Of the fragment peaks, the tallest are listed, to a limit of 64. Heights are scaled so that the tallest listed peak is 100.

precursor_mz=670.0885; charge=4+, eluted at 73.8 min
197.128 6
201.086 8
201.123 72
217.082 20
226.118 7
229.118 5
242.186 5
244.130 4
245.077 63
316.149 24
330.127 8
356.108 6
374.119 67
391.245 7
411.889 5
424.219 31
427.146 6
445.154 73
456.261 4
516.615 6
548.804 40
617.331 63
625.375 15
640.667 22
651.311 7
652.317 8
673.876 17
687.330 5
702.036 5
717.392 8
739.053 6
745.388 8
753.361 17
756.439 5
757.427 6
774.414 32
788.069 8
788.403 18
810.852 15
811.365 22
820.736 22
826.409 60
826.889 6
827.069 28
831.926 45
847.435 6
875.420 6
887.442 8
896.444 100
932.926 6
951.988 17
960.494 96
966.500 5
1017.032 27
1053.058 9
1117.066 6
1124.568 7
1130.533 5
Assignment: SLDEEAIKEDNSIHWERPQKPR
ID confidence: 0.99
Lower-ranked matches: -
Modified residues: none
Calculated monoisotopic mass: 2676.3256 Da
Bond coverage: 15 of 21
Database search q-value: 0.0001
Order taken from the database: S1-L2, W15-E16, P18-R22
Marked peaks:
201.09 → internal EA
201.12 → b2
217.08 → internal DE-CO
226.12 → internal PQ
229.12 → internal LD
242.19 → internal IK
245.08 → internal DE
316.15 → b3
330.13 → internal EEA
356.11 → internal DEE-H2O
374.12 → internal DEE
391.25 → y6 2+
411.89 → y9 3+
445.15 → internal DEEA
516.62 → y12 3+
548.80 → y8 2+
617.33 → y9 2+
625.38 → y5
640.67 → y15 3+
673.88 → y10 2+
702.04 → y17 3+
717.39 → y11 2+
774.41 → y12 2+
788.07 → y19 3+
788.40 → y19 3+ isotope
826.41 → y20 3+
831.93 → y13 2+
875.42 → b15-H2O 2+
887.44 → y14-H2O 2+
896.44 → y14 2+
951.99 → y15-NH3 2+
960.49 → y15 2+
1017.03 → y16 2+
1117.07 → y18 2+
1130.53 → b10

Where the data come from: Peptides were generated by digestion with trypsin. The mass spectrometer was Q Exactive Plus.